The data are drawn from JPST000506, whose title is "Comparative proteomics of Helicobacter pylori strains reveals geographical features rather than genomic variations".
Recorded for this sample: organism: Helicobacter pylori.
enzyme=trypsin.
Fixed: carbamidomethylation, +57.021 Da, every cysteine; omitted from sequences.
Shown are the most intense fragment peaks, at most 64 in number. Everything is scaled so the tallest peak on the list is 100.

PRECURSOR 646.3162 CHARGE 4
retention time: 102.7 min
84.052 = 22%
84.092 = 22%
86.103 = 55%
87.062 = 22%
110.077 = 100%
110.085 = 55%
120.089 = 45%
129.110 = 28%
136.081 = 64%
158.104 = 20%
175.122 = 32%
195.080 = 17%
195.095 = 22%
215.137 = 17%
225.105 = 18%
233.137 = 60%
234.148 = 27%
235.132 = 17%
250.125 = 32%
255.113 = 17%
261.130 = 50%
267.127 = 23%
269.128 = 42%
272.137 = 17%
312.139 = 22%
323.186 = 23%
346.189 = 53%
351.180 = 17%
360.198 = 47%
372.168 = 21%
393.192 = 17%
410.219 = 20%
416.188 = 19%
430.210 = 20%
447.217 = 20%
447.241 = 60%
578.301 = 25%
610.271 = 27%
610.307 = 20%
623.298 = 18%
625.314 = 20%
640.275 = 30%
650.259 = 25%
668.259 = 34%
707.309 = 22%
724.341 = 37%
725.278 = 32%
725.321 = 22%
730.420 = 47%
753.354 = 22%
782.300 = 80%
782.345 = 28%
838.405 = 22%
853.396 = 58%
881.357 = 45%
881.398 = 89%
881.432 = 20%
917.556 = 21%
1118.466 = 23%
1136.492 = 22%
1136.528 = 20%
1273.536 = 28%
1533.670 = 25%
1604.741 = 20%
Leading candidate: [-17.0265]-QGGAFSHGGVPSAHPYVLLNYTGNR
Est. probability: 0.99
Modifications: cyclisation to pyroglutamate on the N-terminus
Monoisotopic mass: 2581.2462 Da
Error: -4.1 ppm
Backbone bonds with an ion: 12 of 24
Order not shown by the fragments: Q1-H7, P11-A13, P15-Y16, V17-L19, G23-N24
Explained peaks:
m/z 175.122: y1
m/z 272.137: y2-17
m/z 346.189: y3
m/z 351.180: internal HGGV
m/z 360.198: internal PYV
m/z 372.168: internal FSH
m/z 393.192: internal PSAH
m/z 410.219: y7-18^2+
m/z 430.210: y4-17
m/z 447.241: y4
m/z 610.307: y5
m/z 650.259: b7-18
m/z 668.259: b7
m/z 707.309: b8-18
m/z 724.341: y6
m/z 725.321: b8
m/z 782.300: b9
m/z 853.396: a10
m/z 881.398: b10
m/z 1118.466: b13-18
m/z 1136.528: b13
m/z 1273.536: b14
m/z 1533.670: b16